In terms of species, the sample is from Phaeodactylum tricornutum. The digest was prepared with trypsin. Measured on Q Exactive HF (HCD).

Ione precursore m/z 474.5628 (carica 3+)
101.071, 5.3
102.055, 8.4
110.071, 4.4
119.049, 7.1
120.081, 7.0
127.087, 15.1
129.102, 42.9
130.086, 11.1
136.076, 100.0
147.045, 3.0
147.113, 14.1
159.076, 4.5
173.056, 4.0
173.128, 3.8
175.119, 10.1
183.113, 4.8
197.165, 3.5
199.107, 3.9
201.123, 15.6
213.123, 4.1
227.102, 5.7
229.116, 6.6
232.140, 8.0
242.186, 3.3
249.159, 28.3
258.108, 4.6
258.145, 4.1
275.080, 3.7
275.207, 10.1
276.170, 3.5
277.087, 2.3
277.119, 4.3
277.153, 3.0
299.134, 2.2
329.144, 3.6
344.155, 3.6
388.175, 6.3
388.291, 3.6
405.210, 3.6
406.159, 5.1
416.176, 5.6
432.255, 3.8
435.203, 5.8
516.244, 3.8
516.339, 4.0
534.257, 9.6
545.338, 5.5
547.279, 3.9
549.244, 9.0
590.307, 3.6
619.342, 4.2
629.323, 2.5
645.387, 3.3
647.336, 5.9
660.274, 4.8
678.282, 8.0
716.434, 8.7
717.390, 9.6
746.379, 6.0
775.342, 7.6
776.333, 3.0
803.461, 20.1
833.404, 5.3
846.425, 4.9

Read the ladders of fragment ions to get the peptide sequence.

Charge 3+ and m/z 474.5628 put the neutral mass of the precursor at 1420.667 Da.

Stepping through the y ions from the C-terminus, beginning from water plus a proton (19.018):
y1 147.113: +128.095 = K
y3 435.203: +288.090 = a mass that would fit C(+57.02) + Q
y4 549.244: +114.041 = N
y5 678.282: +129.038 = E
y6 775.342: +97.060 = P
Gap from the last y ion to MH+: 646.33 = an unresolved gap

From a start of one proton (1.007), the b ions read from the N-terminal end:
b2 276.170: +275.163 = a mass that would fit F + K
b3 405.210: +129.040 = E
b4 534.257: +129.047 = E
b5 647.336: +113.079 = L/I

Putting the steps together: (275.163 Da)EELPEN(288.090 Da)K. This is not a full sequence. Any L could be I.

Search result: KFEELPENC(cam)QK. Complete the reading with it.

Gap 275.163 -> KF (275.163)
Gap 288.090 -> C(cam)Q (288.089)
The whole peptide comes to 1420.666 Da, against 1420.667 measured.

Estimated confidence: firm
Annotated peaks: y1 147.113, y3 435.203, y4 549.244, y5 678.282, y6 775.342, y6++ 388.175, b2 276.170, b3 405.210, b4 534.257, b5 647.336, y1-H2O 129.102, y1-NH3 130.086, y2-NH3 258.145, y5-H2O 660.274, b4-H2O 516.244, b5-H2O 629.323, a5 619.342, immonium Q 101.071, immonium E 102.055, immonium F 120.081